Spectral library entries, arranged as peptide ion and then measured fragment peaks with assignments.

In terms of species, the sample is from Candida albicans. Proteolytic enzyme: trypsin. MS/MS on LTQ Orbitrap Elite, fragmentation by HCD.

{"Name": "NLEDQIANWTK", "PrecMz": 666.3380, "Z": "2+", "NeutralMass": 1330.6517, "mz": [101.072, 102.056, 110.072, 120.082, 129.067, 129.103, 130.066, 130.087, 133.044, 136.077, 141.103, 147.114, 155.119, 159.093, 171.114, 173.093, 173.130, 175.120, 181.098, 183.114, 185.093, 185.130, 187.145, 197.130, 199.109, 199.146, 199.182, 200.105, 200.141, 201.125, 204.136, 207.114, 213.088, 215.140, 221.130, 227.177, 228.135, 229.121, 243.135, 244.093, 244.167, 248.162, 260.198, 299.173, 332.196, 355.130, 357.179, 434.242, 548.287, 619.326, 668.327, 680.795, 684.354, 732.409, 783.417, 854.460, 911.528, 912.515, 947.413, 969.487, 975.502, 1076.456, 1104.540, 1106.569], "RelativeIntensity": [30, 23, 34, 59, 17, 61, 9, 36, 9, 73, 11, 56, 14, 26, 12, 11, 21, 34, 10, 24, 11, 10, 24, 11, 12, 13, 24, 9, 100, 30, 13, 10, 12, 32, 19, 13, 39, 13, 20, 12, 11, 14, 16, 10, 12, 11, 13, 16, 12, 21, 48, 10, 14, 11, 9, 14, 10, 9, 23, 10, 14, 22, 18, 9], "assignment": ["Imm-Q", "Imm-E", "", "", "", "y1-H2O", "", "y1-NH3", "", "", "", "y1", "", "Imm-W", "", "", "", "", "", "", "", "", "", "", "", "", "", "", "a2", "", "", "", "", "", "", "", "b2", "", "", "", "", "y2", "", "IAN internal", "", "", "b3", "y3", "y4", "y5", "", "", "", "y6", "", "", "", "", "", "", "y8", "", "y9", ""]}
Estimated confidence: 99%

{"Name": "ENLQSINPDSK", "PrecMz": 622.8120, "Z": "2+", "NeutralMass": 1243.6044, "mz": [101.072, 102.056, 105.067, 110.072, 120.082, 129.067, 129.103, 130.087, 131.119, 133.062, 136.077, 143.119, 147.114, 157.062, 175.120, 181.062, 183.114, 198.089, 199.073, 200.141, 201.125, 209.057, 212.104, 213.089, 216.099, 216.136, 225.126, 226.084, 227.068, 228.136, 230.079, 233.166, 234.146, 242.151, 244.094, 260.199, 294.147, 300.122, 311.173, 315.167, 329.184, 339.168, 345.157, 349.174, 356.194, 357.178, 363.168, 407.268, 428.214, 428.266, 429.261, 446.227, 543.243, 560.268, 592.318, 624.787, 625.297, 673.356, 760.388, 871.423, 888.449, 996.474, 1001.532, 1008.474], "RelativeIntensity": [23, 27, 8, 30, 26, 8, 42, 15, 15, 6, 17, 7, 44, 7, 18, 13, 10, 10, 21, 30, 17, 8, 10, 8, 80, 7, 9, 54, 10, 14, 7, 6, 54, 23, 68, 22, 34, 11, 25, 8, 8, 34, 12, 13, 8, 13, 69, 25, 8, 14, 14, 100, 10, 44, 8, 29, 16, 18, 64, 29, 17, 11, 12, 10], "assignment": ["Imm-Q", "a1", "", "", "", "", "y1-H2O", "y1-NH3", "", "", "", "", "y1", "", "", "", "SI-H2O internal", "", "", "NL-CO internal", "SI internal", "", "NP internal", "PD internal", "a2", "y2-H2O", "", "b2-H2O", "b2-NH3", "NL internal", "", "", "y2", "LQ internal", "b2", "", "", "PDS internal", "", "SIN internal", "a3", "b3-H2O", "", "y3", "NLQ internal", "b3", "", "", "y4-H2O", "", "", "y4", "y5-NH3", "y5", "", "", "", "y6", "y7", "y8-NH3", "y8", "", "y9", ""]}
Estimated confidence: 99%

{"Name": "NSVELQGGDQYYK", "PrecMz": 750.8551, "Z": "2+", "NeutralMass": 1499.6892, "mz": [101.072, 110.072, 120.082, 129.103, 130.087, 136.076, 147.114, 157.061, 159.093, 159.113, 174.088, 175.120, 184.073, 186.088, 187.109, 187.145, 199.182, 201.125, 202.083, 215.140, 227.104, 227.177, 229.120, 249.161, 251.104, 255.147, 256.130, 258.164, 260.198, 265.119, 273.157, 283.141, 284.123, 287.137, 301.152, 310.178, 310.215, 328.189, 328.226, 358.137, 378.204, 423.262, 430.195, 441.270, 463.295, 469.172, 473.220, 491.290, 522.337, 524.311, 525.324, 584.278, 601.302, 653.370, 734.327, 773.351, 830.373, 878.515, 940.421, 941.407, 958.430, 1071.518, 1084.479, 1200.561], "RelativeIntensity": [18, 29, 15, 100, 35, 45, 76, 17, 22, 19, 41, 44, 22, 12, 19, 12, 19, 17, 74, 19, 12, 31, 39, 11, 26, 13, 14, 13, 26, 13, 12, 53, 17, 15, 69, 82, 21, 67, 34, 17, 18, 40, 33, 16, 12, 11, 12, 20, 21, 30, 16, 15, 20, 12, 23, 12, 78, 13, 15, 41, 26, 40, 14, 37], "assignment": ["Imm-Q", "", "", "y1-H2O", "y1-NH3", "Imm-Y", "y1", "", "", "SV-CO internal", "a2", "", "b2-H2O", "QG internal", "SV internal", "", "", "VE-CO internal", "b2", "", "", "", "VE internal", "", "", "", "", "", "", "", "a3", "b3-H2O", "b3-NH3", "", "b3", "y2", "", "", "", "QGGD internal", "", "", "b4", "", "", "", "", "", "", "", "", "y4-NH3", "y4", "", "", "y6", "y7", "", "y8-H2O", "y8-NH3", "y8", "y9", "", "y10"]}
Estimated confidence: 99%

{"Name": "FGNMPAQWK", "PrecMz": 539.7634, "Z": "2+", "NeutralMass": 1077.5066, "mz": [101.072, 103.055, 104.054, 110.072, 120.082, 129.103, 130.087, 136.077, 141.104, 143.119, 145.098, 147.114, 159.092, 165.103, 169.098, 170.093, 171.114, 172.073, 173.093, 175.120, 177.103, 186.125, 197.129, 199.182, 205.098, 212.104, 215.140, 218.097, 242.079, 244.167, 246.157, 262.153, 276.135, 284.198, 286.088, 286.664, 297.158, 315.179, 316.168, 319.142, 333.194, 357.154, 373.214, 374.183, 443.244, 444.227, 455.240, 461.253, 475.264, 483.237, 515.260, 532.290, 572.319, 585.340, 612.312, 628.344, 629.345, 686.387, 760.388, 799.474, 874.430, 904.481, 914.426, 931.451], "RelativeIntensity": [6, 3, 4, 8, 100, 8, 4, 4, 3, 6, 6, 8, 6, 3, 4, 4, 6, 3, 5, 4, 8, 3, 3, 4, 15, 3, 3, 4, 2, 2, 10, 2, 6, 2, 2, 2, 19, 2, 2, 32, 12, 2, 3, 5, 3, 7, 3, 4, 3, 4, 11, 5, 6, 2, 3, 4, 36, 7, 5, 4, 3, 2, 4, 6], "assignment": ["Imm-Q", "", "Imm-M", "", "Imm-F", "y1-H2O", "y1-NH3", "", "PA-CO internal", "", "", "y1", "Imm-W", "", "PA internal", "", "", "GN internal", "", "", "a2", "", "", "", "b2", "", "", "", "", "", "", "", "", "", "", "", "PAQ internal", "y5^2+", "y2-NH3", "b3", "y2", "", "", "", "y3-H2O", "y3-NH3", "", "y3", "", "PAQW internal", "y4-NH3", "y4", "", "", "y5-NH3", "", "y5", "", "y6", "", "y7", "", "y8-NH3", "y8"]}
Estimated confidence: 99%